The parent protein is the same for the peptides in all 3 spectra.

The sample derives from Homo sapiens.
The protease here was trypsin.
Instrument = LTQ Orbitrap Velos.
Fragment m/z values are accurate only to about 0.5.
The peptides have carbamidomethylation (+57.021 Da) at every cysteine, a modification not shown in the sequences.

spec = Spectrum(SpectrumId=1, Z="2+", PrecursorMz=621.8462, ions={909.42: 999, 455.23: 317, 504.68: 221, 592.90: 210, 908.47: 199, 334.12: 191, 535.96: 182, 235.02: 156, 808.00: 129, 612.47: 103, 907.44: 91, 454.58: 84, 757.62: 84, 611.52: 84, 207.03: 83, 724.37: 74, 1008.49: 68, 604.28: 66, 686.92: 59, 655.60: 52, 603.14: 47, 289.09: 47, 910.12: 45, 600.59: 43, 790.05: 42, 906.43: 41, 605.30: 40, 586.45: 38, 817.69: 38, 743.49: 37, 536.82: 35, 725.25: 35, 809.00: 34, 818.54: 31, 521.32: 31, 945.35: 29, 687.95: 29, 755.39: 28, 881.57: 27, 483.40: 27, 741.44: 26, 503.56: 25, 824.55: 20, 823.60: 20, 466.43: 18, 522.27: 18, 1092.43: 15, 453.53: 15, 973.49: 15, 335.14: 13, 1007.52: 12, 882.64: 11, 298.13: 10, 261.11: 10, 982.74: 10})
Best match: AYVPALQMAFK(+4) (0.99)
Marked peaks: 207.03 [a2], 235.02 [b2], 298.13 [y2], 334.12 [b3], 455.23 [y8^2], 504.68 [y9^2], 586.45 [y10^2], 612.47 [prec-H2O^2], 724.37 [y6-NH3], 741.44 [y6], 743.49 [b7], 909.42 [y8], 945.35 [b9], 1008.49 [y9], 1092.43 [b10]

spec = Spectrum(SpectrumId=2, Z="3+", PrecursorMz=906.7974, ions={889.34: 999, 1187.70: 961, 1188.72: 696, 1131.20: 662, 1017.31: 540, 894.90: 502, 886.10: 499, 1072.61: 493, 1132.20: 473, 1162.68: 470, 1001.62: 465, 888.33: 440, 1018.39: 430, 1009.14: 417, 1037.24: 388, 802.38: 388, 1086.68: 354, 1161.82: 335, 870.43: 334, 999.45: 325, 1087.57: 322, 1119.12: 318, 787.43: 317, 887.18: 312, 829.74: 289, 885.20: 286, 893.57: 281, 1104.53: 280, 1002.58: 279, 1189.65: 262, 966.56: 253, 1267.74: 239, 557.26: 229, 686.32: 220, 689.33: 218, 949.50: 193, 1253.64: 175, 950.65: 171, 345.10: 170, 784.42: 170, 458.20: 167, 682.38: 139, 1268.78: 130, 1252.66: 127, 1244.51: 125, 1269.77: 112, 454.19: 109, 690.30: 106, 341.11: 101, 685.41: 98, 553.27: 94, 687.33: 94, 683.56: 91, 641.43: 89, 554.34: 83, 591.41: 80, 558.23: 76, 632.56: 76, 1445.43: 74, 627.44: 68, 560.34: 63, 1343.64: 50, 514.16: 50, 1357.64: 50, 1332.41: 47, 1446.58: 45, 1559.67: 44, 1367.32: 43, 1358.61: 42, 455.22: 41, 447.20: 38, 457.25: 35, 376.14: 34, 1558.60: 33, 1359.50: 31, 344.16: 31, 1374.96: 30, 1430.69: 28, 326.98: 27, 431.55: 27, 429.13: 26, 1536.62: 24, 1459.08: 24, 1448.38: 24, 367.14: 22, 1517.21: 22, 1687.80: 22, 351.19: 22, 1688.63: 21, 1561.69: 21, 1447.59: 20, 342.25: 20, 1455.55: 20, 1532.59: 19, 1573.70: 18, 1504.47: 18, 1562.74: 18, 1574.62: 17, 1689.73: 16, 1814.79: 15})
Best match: FLDALELSQSPMLLELMTEVLCR(+10) (0.99)
Marked peaks: 345.10 [y2], 376.14 [b3], 429.13 [b4-H2O], 447.20 [b4], 458.20 [y3], 557.26 [y4], 558.23 [y4 M+1], 560.34 [b5], 686.32 [y5], 687.33 [y5 M+1], 689.33 [b6], 690.30 [b6 M+1], 784.42 [b7-H2O], 787.43 [y6], 802.38 [b7], 889.34 [b8], 966.56 [b17^2], 999.45 [b9-H2O], 1017.31 [b9 or b18^2], 1072.61 [b19-H2O^2], 1104.53 [b10], 1131.20 [b20^2], 1187.70 [b21^2], 1267.74 [b22^2], 1332.41 [b12], 1558.60 [b14], 1687.80 [b15], 1688.63 [b15 M+1]

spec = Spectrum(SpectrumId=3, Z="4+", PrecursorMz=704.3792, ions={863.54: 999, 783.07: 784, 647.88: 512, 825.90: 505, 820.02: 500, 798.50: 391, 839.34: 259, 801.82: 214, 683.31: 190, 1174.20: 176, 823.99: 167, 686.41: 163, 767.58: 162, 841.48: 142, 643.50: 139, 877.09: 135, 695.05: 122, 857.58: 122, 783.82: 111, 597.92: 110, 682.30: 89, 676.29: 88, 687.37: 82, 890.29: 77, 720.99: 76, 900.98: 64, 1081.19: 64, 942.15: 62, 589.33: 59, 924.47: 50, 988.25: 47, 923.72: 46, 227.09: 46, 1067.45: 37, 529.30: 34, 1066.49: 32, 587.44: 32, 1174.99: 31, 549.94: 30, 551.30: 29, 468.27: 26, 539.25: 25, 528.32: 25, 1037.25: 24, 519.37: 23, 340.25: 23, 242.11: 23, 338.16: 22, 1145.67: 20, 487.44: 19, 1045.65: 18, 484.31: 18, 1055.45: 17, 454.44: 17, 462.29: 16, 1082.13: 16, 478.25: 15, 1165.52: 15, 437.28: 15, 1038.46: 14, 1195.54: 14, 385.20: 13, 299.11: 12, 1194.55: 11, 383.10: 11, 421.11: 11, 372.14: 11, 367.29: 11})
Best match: LLLQGEADQSLLTFIDK(+8)AMHGELQK(+8) (0.99)
Marked peaks: 227.09 [b2], 340.25 [b3], 468.27 [b4], 529.30 [y9^2], 643.50 [y11^2], 683.31 [b13-H2O^2 or b13-NH3^2], 767.58 [y13^2], 783.07 [y21^3], 820.02 [y22-H2O^3], 823.99 [y14^2], 825.90 [y22^3], 857.58 [y23-H2O^3], 863.54 [y23^3], 988.25 [y17^2], 1081.19 [y19^2], 1174.20 [y21^2]

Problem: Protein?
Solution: DNA-dependent protein kinase catalytic subunit (PRKDC, P78527).